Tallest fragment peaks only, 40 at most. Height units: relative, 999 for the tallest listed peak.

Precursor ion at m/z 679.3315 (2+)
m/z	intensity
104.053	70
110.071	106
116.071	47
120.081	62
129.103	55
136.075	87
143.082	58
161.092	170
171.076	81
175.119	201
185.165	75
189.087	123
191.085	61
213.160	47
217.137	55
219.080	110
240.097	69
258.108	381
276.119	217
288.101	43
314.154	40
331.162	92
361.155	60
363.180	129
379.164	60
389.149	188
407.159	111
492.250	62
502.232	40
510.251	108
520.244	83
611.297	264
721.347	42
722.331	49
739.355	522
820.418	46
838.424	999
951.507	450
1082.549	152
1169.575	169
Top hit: TSSMIVQTFGMR
Probability: 0.99
Mods: none
Calculated mass: 1356.6530 Da
Precursor error: -3.3 ppm
Source protein: Glutamate synthase [NADPH] large chain (Pden_0488, A1AZA6)
Peak labels:
104.053	70	immonium M
110.071	106	n/a
116.071	47	n/a
120.081	62	immonium F
129.103	55	n/a
136.075	87	n/a
143.082	58	n/a
161.092	170	a2+
171.076	81	b2-H2O+
175.119	201	y1+
185.165	75	int IV-CO
189.087	123	b2+
191.085	61	int SM-CO
213.160	47	int IV
217.137	55	n/a
219.080	110	int SM
240.097	69	n/a
258.108	381	b3-H2O+
276.119	217	b3+
288.101	43	n/a
314.154	40	n/a
331.162	92	n/a
361.155	60	n/a
363.180	129	y3+
379.164	60	a4+
389.149	188	b4-H2O+
407.159	111	b4+
492.250	62	a5+
502.232	40	b5-H2O+
510.251	108	y4+
520.244	83	b5+
611.297	264	y5+
721.347	42	y6-H2O+
722.331	49	y6-NH3+
739.355	522	y6+
820.418	46	y7-H2O+
838.424	999	y7+
951.507	450	y8+
1082.549	152	y9+
1169.575	169	y10+

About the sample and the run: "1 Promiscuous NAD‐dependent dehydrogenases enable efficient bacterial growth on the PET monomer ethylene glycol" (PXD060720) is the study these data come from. The sample was sourced from Paracoccus denitrificans SD1. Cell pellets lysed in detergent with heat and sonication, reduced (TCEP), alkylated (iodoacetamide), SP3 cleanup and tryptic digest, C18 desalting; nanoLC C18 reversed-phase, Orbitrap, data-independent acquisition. Experimental condition: material: cells. Enzyme: trypsin. The mass spectrometer used was Orbitrap Exploris 480, with HCD as the fragmentation method.